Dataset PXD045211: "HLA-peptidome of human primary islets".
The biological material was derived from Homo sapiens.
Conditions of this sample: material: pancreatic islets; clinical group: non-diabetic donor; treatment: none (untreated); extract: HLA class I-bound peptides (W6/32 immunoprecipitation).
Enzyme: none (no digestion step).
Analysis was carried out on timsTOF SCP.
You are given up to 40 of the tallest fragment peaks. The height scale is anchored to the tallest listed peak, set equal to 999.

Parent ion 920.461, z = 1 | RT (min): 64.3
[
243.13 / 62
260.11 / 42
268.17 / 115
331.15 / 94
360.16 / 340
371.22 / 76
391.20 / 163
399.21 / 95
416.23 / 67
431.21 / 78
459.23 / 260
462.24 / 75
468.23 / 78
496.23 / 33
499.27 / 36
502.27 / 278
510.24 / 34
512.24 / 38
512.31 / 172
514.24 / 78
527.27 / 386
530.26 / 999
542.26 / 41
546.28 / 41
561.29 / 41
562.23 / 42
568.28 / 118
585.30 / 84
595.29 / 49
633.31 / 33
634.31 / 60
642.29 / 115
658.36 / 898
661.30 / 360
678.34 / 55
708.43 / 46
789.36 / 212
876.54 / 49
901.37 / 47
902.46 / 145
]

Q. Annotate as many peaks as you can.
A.
m/z 391.20: y3
m/z 462.24: y4
m/z 658.36: y6
m/z 360.16: b3
m/z 459.23: b4
m/z 530.26: b5
m/z 661.30: b6
m/z 789.36: b7
m/z 512.24: b5-18
m/z 502.27: a5
m/z 633.31: a6
m/z 260.11: internal MQ
m/z 268.17: internal PVA
m/z 331.15: internal AMQ
m/z 399.21: internal PVAM
m/z 527.27: internal PVAMQ

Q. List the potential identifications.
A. DFPVAMQI [99%]

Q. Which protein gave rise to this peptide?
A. Clathrin heavy chain 2 (CLTCL1, P53675), residues 259 to 266 (not unique: other genes encoding it, 1).

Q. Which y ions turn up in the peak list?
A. y3, y4 and y6.